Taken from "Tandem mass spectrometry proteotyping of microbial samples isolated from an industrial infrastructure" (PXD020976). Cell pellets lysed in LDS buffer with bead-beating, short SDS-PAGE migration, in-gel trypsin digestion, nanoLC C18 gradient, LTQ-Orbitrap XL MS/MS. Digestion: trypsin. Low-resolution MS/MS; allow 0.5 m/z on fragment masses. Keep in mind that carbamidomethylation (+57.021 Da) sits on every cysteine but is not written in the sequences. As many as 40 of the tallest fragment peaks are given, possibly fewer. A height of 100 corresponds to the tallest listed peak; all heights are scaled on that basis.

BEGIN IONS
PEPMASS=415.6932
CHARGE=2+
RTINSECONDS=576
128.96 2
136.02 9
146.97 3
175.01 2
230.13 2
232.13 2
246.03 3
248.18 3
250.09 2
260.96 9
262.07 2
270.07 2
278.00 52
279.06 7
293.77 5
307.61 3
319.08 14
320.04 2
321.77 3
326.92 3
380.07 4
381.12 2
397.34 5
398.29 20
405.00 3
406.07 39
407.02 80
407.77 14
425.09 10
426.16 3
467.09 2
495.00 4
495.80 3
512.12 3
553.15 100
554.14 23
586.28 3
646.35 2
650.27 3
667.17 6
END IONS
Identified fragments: y(1) +R 175.01; y(2) +G 232.13; y(3) +S 319.08; y(4) +S 406.07; y(5) +F 553.15; y(6) +N 667.17; b(2) +YN 278.00; b(3) +F 425.09; b(4) +S 512.12; y(6)-NH3 650.27; b(2)-NH3 260.96; b(4)-NH3 495.00; a(2) 250.09; b(3) isotope 426.16; y(5) isotope 554.14
Call: YNFSSGR
Confidence: firm, 99%
Modifications: none
Formula: C36H51N11O12
Calculated mass: 829.3719 Da
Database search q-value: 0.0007
From protein: Large ribosomal subunit protein uL3 (rplC, B2UEL9)
Neutral mass: 829.372 Da
Residues the ladder does not order: none